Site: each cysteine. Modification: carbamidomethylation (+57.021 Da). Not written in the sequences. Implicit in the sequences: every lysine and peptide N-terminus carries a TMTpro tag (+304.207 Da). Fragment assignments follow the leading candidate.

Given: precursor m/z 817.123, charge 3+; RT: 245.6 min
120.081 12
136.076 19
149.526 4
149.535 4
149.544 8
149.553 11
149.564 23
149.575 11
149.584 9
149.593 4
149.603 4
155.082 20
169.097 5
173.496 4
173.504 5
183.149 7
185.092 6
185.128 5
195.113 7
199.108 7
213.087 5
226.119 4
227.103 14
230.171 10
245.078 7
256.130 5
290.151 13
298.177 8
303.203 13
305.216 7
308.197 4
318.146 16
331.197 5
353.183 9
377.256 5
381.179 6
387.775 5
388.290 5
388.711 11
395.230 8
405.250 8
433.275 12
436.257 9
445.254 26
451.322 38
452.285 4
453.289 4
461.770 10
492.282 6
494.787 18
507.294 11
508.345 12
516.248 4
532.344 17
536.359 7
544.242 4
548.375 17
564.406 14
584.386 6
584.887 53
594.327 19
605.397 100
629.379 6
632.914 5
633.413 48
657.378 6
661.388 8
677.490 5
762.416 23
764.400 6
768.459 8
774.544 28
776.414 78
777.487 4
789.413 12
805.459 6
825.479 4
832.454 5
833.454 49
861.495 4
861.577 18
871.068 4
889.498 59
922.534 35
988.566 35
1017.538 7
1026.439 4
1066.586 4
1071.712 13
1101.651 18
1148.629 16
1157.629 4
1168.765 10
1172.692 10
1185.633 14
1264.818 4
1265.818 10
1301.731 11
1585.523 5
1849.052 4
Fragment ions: 136.08 is immonium Y, 303.20 is y3^2, 305.22 is whole tag, 318.15 is int PGY, 381.18 is int PEPG, 433.28 is b2, 451.32 is y1, 461.77 is y6^2, 508.35 is y2, 532.34 is b3, 544.24 is int PEPGY, 605.40 is y3, 661.39 is b4, 768.46 is y4, 776.41 is b5, 825.48 is y5, 889.50 is b6, 922.53 is y6, 988.57 is b7, 1101.65 is b8, 1148.63 is y8, 1172.69 is b9, 1301.73 is b10
Possible peptides:
#1 GAVEDLVLAEPEPGYPGK, probability 99%
PTMs: only the fixed ones
Elemental formula: C99[13C]14H179N21[15N]4O34
Explained intensity: 40%
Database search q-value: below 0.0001
Protein: 5-taurinomethyluridine-[tRNA] synthase subunit MTO1, mitochondrial (Mto1, Q923Z3)
Organism: Mus musculus
Measured neutral mass: 2448.347 Da
Order not shown by the fragments: G1-A2, P11-E12
Apparently also in the isolation window: MASPAAPSPAPPPISPIIK, charge 3, m/z 817.48; its peaks: 507.29 is b2, 564.41 is y2, 594.33 is b3, 677.49 is y3, 762.42 is b5, 774.54 is y4, 833.45 is b6, 861.58 is y5, 1017.54 is b8, 1071.71 is y7, 1168.77 is y8, 1185.63 is b10, 1265.82 is y9

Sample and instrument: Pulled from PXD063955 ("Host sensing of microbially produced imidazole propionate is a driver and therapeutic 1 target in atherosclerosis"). The sample analysed here came from Mus musculus. Proteolysis: trypsin. The instrument was Orbitrap Fusion, and the fragmentation method was HCD.